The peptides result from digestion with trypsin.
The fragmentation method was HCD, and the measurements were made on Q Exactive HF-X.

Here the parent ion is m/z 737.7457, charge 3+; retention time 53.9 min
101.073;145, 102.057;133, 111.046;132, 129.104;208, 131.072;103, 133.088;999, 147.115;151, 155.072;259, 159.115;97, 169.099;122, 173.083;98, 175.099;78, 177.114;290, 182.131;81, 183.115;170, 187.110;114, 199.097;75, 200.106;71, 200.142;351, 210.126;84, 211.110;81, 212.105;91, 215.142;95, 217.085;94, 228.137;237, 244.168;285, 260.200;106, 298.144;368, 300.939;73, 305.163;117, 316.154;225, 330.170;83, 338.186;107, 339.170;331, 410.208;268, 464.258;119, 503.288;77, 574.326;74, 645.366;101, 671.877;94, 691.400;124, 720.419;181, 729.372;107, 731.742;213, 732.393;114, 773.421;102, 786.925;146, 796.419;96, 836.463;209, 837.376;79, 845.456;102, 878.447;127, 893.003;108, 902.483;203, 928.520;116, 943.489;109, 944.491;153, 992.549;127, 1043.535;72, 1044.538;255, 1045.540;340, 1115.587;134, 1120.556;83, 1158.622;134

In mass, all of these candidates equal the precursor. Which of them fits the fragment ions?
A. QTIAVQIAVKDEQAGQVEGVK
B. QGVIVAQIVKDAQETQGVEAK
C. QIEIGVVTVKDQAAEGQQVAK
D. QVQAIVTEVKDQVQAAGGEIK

Pick D, QVQAIVTEVKDQVQAAGGEIK.

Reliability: firm
Peak labels: 200.142 is a2 | 339.170 is b3-NH3 | 410.208 is b4-NH3 | 228.137 is b2 | 731.742 is parent-H2O^3 | 836.463 is y16^2 | 129.104 is y1-H2O | 147.115 is y1 | 786.925 is y15^2 | 101.073 is a1 | 1115.587 is y11 | 102.057 is E immonium | 992.549 is y19^2 | 928.520 is y18^2 | 893.003 is y17^2 | 338.186 is b3-H2O | 260.200 is y2 | 773.421 is y8 | 645.366 is y7 | 671.877 is y13^2 | 210.126 is b2-H2O | 330.170 is internal-VTE | 211.110 is b2-NH3 | 503.288 is y5 | 574.326 is y6 | 200.106 is internal-AAG